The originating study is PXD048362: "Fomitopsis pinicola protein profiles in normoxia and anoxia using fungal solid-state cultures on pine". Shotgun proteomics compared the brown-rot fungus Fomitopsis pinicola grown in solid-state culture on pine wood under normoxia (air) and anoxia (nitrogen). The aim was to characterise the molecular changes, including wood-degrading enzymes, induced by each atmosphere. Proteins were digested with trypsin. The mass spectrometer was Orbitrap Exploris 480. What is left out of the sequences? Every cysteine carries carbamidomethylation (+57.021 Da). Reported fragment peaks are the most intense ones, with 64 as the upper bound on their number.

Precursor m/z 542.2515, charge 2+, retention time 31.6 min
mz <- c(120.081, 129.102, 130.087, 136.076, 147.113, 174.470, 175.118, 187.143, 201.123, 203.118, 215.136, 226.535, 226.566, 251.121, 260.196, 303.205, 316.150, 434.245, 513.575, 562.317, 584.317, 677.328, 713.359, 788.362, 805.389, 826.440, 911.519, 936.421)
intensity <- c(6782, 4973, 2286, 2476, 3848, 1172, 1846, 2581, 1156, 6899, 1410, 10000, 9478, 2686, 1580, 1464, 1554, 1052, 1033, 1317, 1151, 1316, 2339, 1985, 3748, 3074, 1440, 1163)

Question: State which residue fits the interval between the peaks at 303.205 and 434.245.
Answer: The two peaks differ by 131.040; this matches methionine (M), residue mass 131.040.

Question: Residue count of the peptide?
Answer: It has 9 residues.

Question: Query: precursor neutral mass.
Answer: Subtract 1.00728 from the m/z and multiply the result by 2: 1082.488 Da.

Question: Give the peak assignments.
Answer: 147.11 [y1] | 303.21 [y3] | 434.25 [y4] | 677.33 [y6] | 805.39 [y7] | 936.42 [y8] | 129.10 [y1-H2O] | 130.09 [y1-NH3] | 788.36 [y7-NH3] | 251.12 [a2] | 120.08 [immonium F]

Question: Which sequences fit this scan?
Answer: FMQDQMGVK (confidence 99%)

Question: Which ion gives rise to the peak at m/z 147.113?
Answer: You are looking at y1 at m/z 147.113, which corresponds to the last residue (K), charge 1+.

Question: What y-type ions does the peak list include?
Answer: y1, y3, y4, y6, y7 and y8.